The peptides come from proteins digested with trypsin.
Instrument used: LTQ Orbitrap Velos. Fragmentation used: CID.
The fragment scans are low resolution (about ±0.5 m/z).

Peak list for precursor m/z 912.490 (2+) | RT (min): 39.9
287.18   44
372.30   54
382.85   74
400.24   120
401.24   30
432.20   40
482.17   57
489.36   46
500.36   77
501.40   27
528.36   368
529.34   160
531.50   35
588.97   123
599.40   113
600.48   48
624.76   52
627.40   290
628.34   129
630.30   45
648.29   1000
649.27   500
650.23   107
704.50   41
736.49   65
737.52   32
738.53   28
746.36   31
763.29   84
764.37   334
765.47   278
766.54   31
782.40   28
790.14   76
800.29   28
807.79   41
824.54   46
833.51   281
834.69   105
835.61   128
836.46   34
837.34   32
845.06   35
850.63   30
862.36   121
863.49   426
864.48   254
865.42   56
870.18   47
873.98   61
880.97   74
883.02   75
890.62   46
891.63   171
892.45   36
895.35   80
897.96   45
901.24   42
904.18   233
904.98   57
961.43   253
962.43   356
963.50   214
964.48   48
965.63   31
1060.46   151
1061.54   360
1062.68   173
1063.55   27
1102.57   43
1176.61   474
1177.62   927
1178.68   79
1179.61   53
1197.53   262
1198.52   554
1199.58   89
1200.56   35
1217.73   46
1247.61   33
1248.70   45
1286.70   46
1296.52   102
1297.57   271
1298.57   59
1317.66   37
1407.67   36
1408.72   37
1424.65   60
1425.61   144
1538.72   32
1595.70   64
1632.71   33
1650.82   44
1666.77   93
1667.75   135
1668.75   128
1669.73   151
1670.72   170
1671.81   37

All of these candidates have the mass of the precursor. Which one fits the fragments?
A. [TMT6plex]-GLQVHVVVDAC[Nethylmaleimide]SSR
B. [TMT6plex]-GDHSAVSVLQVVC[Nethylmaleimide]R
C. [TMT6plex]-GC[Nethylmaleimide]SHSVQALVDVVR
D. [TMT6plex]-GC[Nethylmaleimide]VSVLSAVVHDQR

A

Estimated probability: 0.99
Marked peaks: y5 = 648.29, y6 = 763.29, y7 = 862.36, y8 = 961.43, y9 = 1060.46, y10 = 1197.53, y11 = 1296.52, y12 = 1424.65, b1 = 287.18, b2 = 400.24, b3 = 528.36, b4 = 627.40, b5 = 764.37, b6 = 863.49, b7 = 962.43, b8 = 1061.54, b9 = 1176.61, b9 2+ = 588.97, b10 = 1247.61, y5-H2O = 630.30, y12-NH3 = 1407.67, b13-NH3 = 1632.71, a2 = 372.30, a3 = 500.36, a5 = 736.49, a6 = 835.61, a4 or y10 2+ = 599.40, b2 isotope = 401.24, b3 isotope = 529.34, b4 isotope = 628.34, y5 isotope = 649.27, b6 isotope = 864.48, b7 isotope = 963.50, b8 isotope = 1062.68, y12-NH3 isotope = 1408.72